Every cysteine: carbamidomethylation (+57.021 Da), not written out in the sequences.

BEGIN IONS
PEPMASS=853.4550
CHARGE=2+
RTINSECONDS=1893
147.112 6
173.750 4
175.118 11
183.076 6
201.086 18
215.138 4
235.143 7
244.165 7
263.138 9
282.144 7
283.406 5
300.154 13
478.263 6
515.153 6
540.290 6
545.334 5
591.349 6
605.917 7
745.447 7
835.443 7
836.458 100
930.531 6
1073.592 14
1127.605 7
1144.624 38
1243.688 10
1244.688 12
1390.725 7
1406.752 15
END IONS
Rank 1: EAVYVAE[Methyl]NASLELKR, 90%
Modifications: methylation on E7; Formula: C75H124N20O25; Bonds covered: 9 of 14; Source protein: T9SS C-terminal target domain-containing protein (Fjoh_3194, A5FF07)
What each peak is: y1 = 175.12, y4 = 545.33, y6 = 745.45, y8 = 930.53, y9 = 1073.59, y10 = 1144.62, y11 = 1243.69, y12 = 1406.75, b2 = 201.09, b3 = 300.15, y10-NH3 = 1127.61, b2-H2O = 183.08, b3-H2O = 282.14, VY-CO internal = 235.14, VY internal = 263.14, y11 iso1 = 1244.69

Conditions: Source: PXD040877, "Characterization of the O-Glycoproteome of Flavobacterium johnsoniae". Sample source (organism): Flavobacterium johnsoniae UW101. Recorded for this sample: strain: UW101; material: soluble fraction; extract: SDS-PAGE gel bands, trypsin digest. The protein sample was treated with trypsin for digestion. The mass spectrometer was Orbitrap Fusion Lumos.